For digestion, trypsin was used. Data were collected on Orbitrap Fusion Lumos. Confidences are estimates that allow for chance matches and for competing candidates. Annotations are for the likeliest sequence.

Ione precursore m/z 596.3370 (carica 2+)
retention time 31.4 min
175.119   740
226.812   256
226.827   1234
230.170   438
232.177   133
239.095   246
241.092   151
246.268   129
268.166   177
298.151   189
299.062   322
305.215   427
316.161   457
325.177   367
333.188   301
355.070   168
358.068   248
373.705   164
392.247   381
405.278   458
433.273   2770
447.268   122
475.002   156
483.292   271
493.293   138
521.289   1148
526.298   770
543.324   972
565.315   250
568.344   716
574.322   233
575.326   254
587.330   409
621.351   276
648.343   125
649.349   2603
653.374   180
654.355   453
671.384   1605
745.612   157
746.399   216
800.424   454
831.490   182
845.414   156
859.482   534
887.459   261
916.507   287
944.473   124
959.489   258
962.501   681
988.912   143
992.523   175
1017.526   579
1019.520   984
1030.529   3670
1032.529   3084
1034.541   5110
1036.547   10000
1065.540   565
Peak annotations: 175.119 [y1], 268.166 [int PIG], 305.215 [whole tag], 316.161 [y3-NH3], 333.188 [y3], 392.247 [b1], 493.293 [a2], 521.289 [b2], 526.298 [y5-NH3], 543.324 [y5], 587.330 [prec-H2O++], 621.351 [a3], 649.349 [b3], 653.374 [y6-H2O], 654.355 [y6-NH3], 671.384 [y6], 746.399 [b4], 800.424 [y7], 831.490 [a5], 859.482 [b5], 916.507 [b6]
What it could be:
- [TMTpro]-SEQPIGTR - 0.99
Modified residues: a TMTpro tag on the N-terminus; Mass error: +1.2 ppm; Cleavages seen: 7 of 7; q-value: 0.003; Precursor neutral mass: 1190.659 Da; Termini: one end was not made by the enzyme; Residues whose order the peaks leave open: none